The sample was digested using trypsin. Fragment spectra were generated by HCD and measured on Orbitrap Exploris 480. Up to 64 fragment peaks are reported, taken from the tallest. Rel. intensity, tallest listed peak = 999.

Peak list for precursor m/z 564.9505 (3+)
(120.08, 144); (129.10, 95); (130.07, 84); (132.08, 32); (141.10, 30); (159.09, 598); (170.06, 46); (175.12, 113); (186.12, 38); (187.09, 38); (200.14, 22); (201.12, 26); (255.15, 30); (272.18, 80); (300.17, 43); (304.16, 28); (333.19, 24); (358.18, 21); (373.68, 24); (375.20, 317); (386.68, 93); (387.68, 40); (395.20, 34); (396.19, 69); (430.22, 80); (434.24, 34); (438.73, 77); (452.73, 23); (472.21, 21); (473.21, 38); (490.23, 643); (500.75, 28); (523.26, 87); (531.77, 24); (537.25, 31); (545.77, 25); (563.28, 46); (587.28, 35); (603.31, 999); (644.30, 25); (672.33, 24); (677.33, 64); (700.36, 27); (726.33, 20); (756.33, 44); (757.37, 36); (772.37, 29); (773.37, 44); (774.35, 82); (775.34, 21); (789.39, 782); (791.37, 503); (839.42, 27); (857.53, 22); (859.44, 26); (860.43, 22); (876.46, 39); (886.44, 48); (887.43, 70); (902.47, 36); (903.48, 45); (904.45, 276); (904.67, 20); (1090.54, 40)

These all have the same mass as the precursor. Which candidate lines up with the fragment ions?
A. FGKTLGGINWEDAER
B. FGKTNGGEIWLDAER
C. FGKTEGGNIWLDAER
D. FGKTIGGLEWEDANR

C
Looking at matched b and y ions, we get 6 for A, 16 for B, 18 for C and 4 for D.

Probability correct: 99%
Peaks accounted for:
y1 +R: 175.12
y2 +E: 304.16
y3 +A: 375.20
y4 +D: 490.23
y5 +L: 603.31
y6 +W: 789.39
y6²⁺: 395.20
y7 +I: 902.47
b3 +FGK: 333.19
b4 +T: 434.24
b5 +E: 563.28
b7 +GG: 677.33
b8 +N: 791.37
b8²⁺: 396.19
b9 +I: 904.45
b9²⁺: 452.73
b10 +W: 1090.54
b10²⁺: 545.77
y3-NH3: 358.18
y4-H2O: 472.21
y6-NH3: 772.37
y6-NH3²⁺: 386.68
b2-H2O: 187.09
b8-NH3: 774.35
b8-NH3²⁺: 387.68
b9-H2O: 886.44
b9-NH3: 887.43
b10-NH3²⁺: 537.25
a9: 876.46
int(GK): 186.12
int(IW-CO): 272.18
int(IW): 300.17
imm. F: 120.08
imm. W: 159.09